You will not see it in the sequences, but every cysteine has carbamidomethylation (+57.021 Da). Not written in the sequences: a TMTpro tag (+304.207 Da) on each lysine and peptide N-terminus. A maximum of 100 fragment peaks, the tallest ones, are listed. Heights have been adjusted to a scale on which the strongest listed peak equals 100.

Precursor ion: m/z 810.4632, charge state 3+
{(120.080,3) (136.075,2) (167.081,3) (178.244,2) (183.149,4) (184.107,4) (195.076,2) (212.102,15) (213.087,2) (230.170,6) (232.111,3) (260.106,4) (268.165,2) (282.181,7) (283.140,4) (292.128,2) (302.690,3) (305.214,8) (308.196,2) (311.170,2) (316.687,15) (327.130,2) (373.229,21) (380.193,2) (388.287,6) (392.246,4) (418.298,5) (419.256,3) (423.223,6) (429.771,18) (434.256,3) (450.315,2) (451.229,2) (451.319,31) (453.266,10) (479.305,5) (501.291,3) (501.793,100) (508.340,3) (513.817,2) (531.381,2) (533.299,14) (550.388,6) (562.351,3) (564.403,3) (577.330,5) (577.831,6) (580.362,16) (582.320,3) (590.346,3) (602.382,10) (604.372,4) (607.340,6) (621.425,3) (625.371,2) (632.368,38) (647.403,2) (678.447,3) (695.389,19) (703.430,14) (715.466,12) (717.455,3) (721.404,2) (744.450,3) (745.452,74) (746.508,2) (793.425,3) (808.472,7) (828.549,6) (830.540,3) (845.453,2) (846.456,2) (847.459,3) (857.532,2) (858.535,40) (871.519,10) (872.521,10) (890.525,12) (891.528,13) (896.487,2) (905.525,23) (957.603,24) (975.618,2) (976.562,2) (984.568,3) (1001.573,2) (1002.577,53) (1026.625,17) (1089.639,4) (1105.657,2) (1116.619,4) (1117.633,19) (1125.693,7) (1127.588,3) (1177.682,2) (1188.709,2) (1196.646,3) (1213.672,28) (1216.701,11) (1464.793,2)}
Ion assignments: 501.79 is y6^2+, 745.45 is b4, 1002.58 is y6, 858.54 is b5, 632.37 is b3, 451.32 is y1, 1213.67 is y8, 957.60 is b6, 905.53 is y5, 1117.63 is b7, 695.39 is y3, 580.36 is y2, 212.10 is int. PN, 533.30 is b2, 1216.70 is b8, 453.27 is y5^2+, 305.21 is cleaved tag, 808.47 is y4, 607.34 is y8^2+, 423.22 is int. PPID, 604.37 is a3, 1116.62 is y7, 1089.64 is a7, 184.11 is int. PN-28, 260.11 is int. VC, 562.35 is y2-18, 984.57 is y6-18, 830.54 is a5, 1196.65 is y8-17, 232.11 is int. VC-28, 419.26 is b1, 717.46 is a4, 308.20 is int. PPI, 1188.71 is a8, 311.17 is int. VPN
Suggested sequence: NNVLIVCVPNPPIDEK
Assignment confidence: 99%
Modified residues: only the fixed ones | Formula: C96[13C]14H183N23[15N]4O31S | Theoretical neutral mass: 2428.3645 Da | Precursor mass error: +1.3 ppm | Explained intensity: 65% | Cleavages seen: 15 of 15 | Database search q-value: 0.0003 | Observed mass: 2428.368 Da
Probable co-eluting peptide: EVGIPAPNAVATLPDNIK, charge 3, m/z 809.81; its peaks: 564.40 is y2, 590.35 is b3, 678.45 is y3, 703.43 is b4, 871.52 is b6, 890.53 is y5

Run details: The specimen is from Homo sapiens. Recorded for this sample: strain: GSC456; material: glioblastoma stem cells; health: glioblastoma; fraction: 04. Proteins were digested with trypsin. Which instrument and fragmentation? Orbitrap Fusion Lumos and HCD.